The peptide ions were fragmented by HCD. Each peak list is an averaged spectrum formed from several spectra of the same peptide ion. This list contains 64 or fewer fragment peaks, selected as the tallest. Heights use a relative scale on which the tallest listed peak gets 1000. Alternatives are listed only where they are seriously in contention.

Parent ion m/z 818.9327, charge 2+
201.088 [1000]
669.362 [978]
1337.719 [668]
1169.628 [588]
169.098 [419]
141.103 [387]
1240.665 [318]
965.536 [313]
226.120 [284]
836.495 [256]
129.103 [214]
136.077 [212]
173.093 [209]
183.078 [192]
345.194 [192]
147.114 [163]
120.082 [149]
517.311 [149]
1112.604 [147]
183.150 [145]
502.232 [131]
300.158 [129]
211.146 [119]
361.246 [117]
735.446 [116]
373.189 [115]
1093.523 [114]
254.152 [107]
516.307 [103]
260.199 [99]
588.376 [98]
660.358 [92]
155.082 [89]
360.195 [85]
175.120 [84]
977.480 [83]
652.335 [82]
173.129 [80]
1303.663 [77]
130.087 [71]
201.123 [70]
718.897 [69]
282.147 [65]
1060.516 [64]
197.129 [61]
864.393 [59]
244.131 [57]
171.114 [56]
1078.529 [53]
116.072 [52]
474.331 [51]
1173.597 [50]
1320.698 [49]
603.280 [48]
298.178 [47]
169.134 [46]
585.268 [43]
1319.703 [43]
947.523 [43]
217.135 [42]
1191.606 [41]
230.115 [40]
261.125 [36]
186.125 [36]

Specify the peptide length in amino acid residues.
Number of residues: 15.

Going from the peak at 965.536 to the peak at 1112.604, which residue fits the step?
The gap comes to 147.068. The residue that fits is phenylalanine (F), residue mass 147.068.

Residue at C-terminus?
Lysine, written K.

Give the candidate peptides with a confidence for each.
EAVPAGFETFNLTLK
Posterior probability: 99%

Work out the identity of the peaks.
201.088: b_2; 669.362: y_12^2; 1337.719: y_12; 1169.628: y_10; 169.098: internal PA; 141.103: internal PA-CO; 1240.665: y_11; 965.536: y_8; 226.120: internal PAG; 836.495: y_7; 129.103: y_1-H2O; 173.093: a_2; 183.078: b_2-H2O; 147.114: y_1; 120.082: imm F; 1112.604: y_9; 502.232: internal PAGFE; 300.158: b_3; 361.246: y_3; 735.446: y_6; 373.189: internal PAGF; 260.199: y_2; 588.376: y_5; 660.358: y_12-H2O^2; 130.087: y_1-NH3; 718.897: y_13^2; 282.147: b_3-H2O; 197.129: internal VP; 171.114: internal AV; 474.331: y_4; 1320.698: y_12-NH3; 603.280: internal PAGFET; 169.134: internal VP-CO; 1319.703: y_12-H2O; 947.523: y_8-H2O

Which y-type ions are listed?
y1, y2, y3, y4, y5, y6, y7, y8, y9, y10, y11, y12 and y13.